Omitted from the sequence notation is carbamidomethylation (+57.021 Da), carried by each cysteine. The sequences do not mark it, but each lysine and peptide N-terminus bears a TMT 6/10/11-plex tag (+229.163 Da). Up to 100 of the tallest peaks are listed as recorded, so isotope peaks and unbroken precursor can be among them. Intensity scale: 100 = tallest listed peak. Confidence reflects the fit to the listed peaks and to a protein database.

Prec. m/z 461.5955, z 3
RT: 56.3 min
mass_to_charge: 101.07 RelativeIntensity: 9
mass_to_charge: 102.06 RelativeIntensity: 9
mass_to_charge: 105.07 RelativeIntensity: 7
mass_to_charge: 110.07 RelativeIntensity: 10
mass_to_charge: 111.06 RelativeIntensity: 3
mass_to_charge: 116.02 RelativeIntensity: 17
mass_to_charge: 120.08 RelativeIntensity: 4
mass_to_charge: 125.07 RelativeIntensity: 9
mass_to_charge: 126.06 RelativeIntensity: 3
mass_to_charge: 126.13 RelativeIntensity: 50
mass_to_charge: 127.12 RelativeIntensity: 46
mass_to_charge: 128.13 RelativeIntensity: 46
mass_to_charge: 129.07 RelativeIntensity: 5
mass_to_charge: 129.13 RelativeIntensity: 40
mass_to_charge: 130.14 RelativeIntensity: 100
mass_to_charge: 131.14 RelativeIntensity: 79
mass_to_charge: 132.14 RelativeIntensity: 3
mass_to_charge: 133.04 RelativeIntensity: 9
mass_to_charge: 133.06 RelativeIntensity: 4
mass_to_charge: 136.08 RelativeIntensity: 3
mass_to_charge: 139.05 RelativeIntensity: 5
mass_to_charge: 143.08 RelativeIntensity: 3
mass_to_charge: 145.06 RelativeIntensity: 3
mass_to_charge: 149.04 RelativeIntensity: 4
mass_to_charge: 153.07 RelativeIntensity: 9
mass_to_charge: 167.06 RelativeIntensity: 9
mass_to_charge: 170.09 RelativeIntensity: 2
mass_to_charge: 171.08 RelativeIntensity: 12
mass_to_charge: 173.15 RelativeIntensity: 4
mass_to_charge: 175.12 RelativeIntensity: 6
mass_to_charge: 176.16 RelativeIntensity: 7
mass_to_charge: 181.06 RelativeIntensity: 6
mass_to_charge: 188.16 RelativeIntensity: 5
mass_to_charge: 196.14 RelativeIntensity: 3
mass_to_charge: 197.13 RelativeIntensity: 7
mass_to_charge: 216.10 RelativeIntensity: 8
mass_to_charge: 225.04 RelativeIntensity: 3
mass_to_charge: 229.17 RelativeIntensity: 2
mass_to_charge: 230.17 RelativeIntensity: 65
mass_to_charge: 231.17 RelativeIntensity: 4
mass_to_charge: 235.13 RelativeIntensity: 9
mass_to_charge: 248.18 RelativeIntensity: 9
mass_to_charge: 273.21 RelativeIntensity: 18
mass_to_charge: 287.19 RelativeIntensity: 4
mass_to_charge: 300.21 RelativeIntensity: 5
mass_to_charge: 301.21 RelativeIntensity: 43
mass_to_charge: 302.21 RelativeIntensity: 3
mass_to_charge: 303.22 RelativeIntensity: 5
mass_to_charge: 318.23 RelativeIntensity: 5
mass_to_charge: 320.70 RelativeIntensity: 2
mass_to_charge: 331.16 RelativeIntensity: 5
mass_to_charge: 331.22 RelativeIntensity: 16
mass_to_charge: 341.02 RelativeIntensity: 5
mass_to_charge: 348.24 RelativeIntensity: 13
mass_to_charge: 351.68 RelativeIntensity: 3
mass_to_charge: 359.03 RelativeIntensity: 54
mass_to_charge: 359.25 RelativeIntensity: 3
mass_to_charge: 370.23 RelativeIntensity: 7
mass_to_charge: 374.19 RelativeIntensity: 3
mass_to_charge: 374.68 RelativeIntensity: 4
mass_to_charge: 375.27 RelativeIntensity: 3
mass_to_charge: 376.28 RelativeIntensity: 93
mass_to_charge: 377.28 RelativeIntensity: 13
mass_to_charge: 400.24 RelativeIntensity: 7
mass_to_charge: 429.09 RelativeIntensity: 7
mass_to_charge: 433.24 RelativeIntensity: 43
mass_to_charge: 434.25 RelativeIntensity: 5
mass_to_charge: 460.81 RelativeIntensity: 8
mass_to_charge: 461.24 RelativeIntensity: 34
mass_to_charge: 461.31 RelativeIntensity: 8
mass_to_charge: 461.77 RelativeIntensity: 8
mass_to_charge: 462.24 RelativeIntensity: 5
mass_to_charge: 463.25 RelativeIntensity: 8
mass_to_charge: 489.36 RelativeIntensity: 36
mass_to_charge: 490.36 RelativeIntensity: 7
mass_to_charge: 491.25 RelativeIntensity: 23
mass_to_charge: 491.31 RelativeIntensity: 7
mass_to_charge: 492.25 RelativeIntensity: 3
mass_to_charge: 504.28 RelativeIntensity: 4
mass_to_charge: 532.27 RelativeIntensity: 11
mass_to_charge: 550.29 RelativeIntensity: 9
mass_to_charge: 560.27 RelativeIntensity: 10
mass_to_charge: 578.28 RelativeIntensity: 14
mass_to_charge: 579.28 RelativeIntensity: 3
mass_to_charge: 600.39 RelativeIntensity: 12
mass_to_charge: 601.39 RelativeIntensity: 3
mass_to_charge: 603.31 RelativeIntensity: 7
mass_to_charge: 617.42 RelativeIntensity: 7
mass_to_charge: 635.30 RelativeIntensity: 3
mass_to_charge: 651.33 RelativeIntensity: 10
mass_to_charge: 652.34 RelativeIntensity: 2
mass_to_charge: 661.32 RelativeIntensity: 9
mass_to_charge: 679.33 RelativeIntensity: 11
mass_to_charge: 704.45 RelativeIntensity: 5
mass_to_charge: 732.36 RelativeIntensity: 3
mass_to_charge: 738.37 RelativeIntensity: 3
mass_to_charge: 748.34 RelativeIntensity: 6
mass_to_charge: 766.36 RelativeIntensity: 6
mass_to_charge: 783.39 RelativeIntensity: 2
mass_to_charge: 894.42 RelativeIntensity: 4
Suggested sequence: TCSTSQIK
Confidence: 0.99
Formula: C52[13C]8H105N13[15N]2O19S; Theoretical neutral mass: 1381.7641 Da; Mass error: +0.4 ppm; Source protein: Complement factor H (CFH, A0A8C0S2A6); Species: Canis lupus; Residues the ladder does not order: none
Ions assigned: 376.28 [y1], 489.36 [y2], 617.42 [y3], 704.45 [y4], 331.22 [b1], 491.25 [b2], 578.28 [b3], 679.33 [b4], 766.36 [b5], 894.42 [b6], 359.25 [y1-17], 600.39 [y3-17], 560.27 [b3-18], 661.32 [b4-18], 748.34 [b5-18], 303.22 [a1], 463.25 [a2], 550.29 [a3], 651.33 [a4], 738.37 [a5], 101.07 [immonium Q], 133.04 [immonium C(cam)], 230.17 [intact tag], 126.13 [tag reporter], 127.12 [tag reporter], 128.13 [tag reporter], 129.13 [tag reporter], 130.14 [tag reporter], 131.14 [tag reporter], 132.14 [tag reporter isotope], 231.17 [intact tag isotope], 377.28 [y1 isotope], 490.36 [y2 isotope], 492.25 [b2 isotope], 579.28 [b3 isotope], 601.39 [y3-17 isotope], 652.34 [a4 isotope]

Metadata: Taxonomy: Canis lupus familiaris. Conditions of this sample: material: blood plasma. The digestion used trypsin. Which instrument? Q Exactive Plus.